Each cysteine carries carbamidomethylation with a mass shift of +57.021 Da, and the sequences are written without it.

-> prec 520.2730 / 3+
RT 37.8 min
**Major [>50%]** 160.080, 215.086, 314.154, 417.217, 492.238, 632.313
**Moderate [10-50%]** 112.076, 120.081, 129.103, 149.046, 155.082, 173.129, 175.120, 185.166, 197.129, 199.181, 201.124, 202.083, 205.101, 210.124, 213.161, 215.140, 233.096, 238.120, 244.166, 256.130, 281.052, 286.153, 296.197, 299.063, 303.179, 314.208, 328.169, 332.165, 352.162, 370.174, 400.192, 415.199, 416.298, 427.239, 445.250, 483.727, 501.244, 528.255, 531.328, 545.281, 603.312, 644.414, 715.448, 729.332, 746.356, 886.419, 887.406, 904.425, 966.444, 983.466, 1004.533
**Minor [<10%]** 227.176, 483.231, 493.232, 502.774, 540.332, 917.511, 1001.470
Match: MTVILPGTNSQNQR (firm, 99%)
Modified residues: none; Error: +2.5 ppm; Cleavages seen: 11 of 13; Residues whose order the peaks leave open: M1-T2, G7-T8
Peak labels:
internal PG 155.082
internal TV-28 173.129
y1 175.120
internal VI-28 185.166
internal IL-28 199.181
internal TV 201.124
internal NS 202.083
a2 205.101
internal VI 213.161
b2-18 215.086
internal IL 227.176
b2 233.096
internal PGT-18 238.120
internal PGT 256.130
y2-17 286.153
internal TVI-18 296.197
y2 303.179
b3-18 314.154
internal TVI 314.208
b3 332.165
internal PGTN 370.174
y3-17 400.192
y7-18^2 415.199
y3 417.217
b4-18 427.239
b4 445.250
y9-18^2 492.238
y9^2 501.244
y4-17 528.255
y4 545.281
y5 632.313
y6-17 729.332
y6 746.356
y8-18 886.419
y8-17 887.406
y8 904.425
y9-18 983.466
y9 1001.470

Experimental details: Origin (species): Homo sapiens. Digestion: trypsin. Which fragmentation method? HCD.